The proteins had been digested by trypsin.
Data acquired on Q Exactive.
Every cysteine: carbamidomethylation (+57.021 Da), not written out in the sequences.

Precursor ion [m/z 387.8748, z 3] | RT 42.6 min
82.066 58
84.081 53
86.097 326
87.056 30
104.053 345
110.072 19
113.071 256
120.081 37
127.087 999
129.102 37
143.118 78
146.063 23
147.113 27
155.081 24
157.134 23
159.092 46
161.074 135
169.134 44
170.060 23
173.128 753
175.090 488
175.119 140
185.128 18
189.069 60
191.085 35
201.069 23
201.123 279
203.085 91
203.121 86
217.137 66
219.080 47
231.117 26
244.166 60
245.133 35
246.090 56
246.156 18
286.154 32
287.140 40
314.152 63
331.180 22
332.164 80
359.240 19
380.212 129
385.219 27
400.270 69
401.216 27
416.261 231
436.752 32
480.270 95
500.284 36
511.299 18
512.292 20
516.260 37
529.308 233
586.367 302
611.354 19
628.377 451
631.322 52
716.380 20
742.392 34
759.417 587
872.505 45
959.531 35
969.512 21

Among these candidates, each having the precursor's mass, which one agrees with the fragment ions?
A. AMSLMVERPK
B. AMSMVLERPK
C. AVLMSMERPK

Option A: AMSLMVERPK. Looking at matched b and y ions, we get 12 for A, 9 for B and 4 for C.

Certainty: secure
Identified fragments:
  84.08 imm(K-NH3)
  86.10 imm(L/I)
  104.05 imm(M)
  129.10 y1-H2O
  147.11 y1
  173.13 int SL-CO
  175.09 a2
  191.09 int MS-CO
  201.07 int MS-H2O
  201.12 int SL
  203.09 b2
  203.12 int MV-CO
  217.14 int LM-CO
  219.08 int MS
  231.12 int MV
  244.17 y2
  245.13 int LM
  314.15 int MSL-H2O
  332.16 int MSL
  380.21 y6++
  385.22 int VER
  400.27 y3
  436.75 y7++
  480.27 y8++
  511.30 y4-H2O
  516.26 int MVER
  529.31 y4
  611.35 y5-NH3
  628.38 y5
  742.39 y6-NH3
  759.42 y6
  872.51 y7
  959.53 y8